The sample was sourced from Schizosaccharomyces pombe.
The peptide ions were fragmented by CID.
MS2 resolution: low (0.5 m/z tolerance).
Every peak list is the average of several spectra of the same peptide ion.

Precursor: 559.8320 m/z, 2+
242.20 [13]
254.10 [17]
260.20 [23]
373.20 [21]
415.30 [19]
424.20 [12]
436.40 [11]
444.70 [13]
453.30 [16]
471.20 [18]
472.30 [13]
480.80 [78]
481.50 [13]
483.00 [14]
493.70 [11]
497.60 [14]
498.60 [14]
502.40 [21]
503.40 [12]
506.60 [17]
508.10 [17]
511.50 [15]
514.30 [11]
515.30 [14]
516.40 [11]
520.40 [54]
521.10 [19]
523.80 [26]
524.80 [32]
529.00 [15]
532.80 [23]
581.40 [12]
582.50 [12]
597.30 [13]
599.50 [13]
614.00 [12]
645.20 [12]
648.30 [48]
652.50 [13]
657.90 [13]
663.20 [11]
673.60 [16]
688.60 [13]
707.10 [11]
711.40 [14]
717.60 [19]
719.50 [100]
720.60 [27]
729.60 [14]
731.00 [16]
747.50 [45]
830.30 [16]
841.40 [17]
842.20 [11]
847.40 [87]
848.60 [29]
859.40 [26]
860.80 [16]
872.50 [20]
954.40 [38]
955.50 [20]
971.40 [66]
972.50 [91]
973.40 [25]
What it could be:
  GTIQAQFLIK | 99%
Mods: none
Calculated monoisotopic mass: 1117.6495 Da
Matched intensity: 47%
Bond coverage: 8 of 9
Protein match: PDZ domain-containing protein C23G3.12c (SPAC23G3.12c, Q9P7S1)
Species: Schizosaccharomyces pombe
Matched peaks:
  260.20 y2
  373.20 y3
  520.40 y4
  648.30 y5
  719.50 y6
  847.40 y7
  480.80 y8++
  471.20 b5
  859.40 b8
  972.50 b9
  242.20 y2-H2O
  254.10 b3-H2O
  841.40 b8-H2O
  954.40 b9-H2O
  720.60 y6 iso1
  848.60 y7 iso1
  973.40 b9 iso1